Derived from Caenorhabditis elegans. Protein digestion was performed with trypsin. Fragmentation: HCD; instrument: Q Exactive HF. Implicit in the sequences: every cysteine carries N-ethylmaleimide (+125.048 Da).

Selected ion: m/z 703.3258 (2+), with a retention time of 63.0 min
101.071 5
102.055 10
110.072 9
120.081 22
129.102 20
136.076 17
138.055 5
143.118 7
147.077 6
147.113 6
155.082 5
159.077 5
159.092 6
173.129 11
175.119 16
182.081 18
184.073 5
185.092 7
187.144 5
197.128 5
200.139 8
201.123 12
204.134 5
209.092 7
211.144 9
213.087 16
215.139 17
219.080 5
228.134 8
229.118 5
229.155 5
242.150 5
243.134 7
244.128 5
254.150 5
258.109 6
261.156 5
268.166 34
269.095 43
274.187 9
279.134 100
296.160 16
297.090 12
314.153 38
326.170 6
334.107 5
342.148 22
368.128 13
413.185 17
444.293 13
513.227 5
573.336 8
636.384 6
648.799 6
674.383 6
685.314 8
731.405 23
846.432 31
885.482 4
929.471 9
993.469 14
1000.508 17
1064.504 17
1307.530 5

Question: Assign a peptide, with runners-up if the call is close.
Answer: CIAM(+15.99)DGTEGLVR [99%]

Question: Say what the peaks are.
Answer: 175.12 y1 | 274.19 y2 | 444.29 y4 | 573.34 y5 | 674.38 y6 | 731.41 y7 | 846.43 y8 | 993.47 y9 | 1064.50 y10 | 342.15 b2 | 413.19 b3 | 929.47 y9-CH4SO | 1000.51 y10-CH4SO | 314.15 a2 | 334.11 internal AM(+15.99)D | 102.06 immonium E

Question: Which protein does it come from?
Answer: ATP synthase subunit beta, mitochondrial (atp-2, P46561), residues 119 to 130.

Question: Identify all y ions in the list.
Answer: y1, y2, y4, y5, y6, y7, y8, y9 and y10.

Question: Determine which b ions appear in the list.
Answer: b2 and b3.

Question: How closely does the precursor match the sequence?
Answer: From the calculated m/z, 703.3261, an error of -0.5 ppm follows.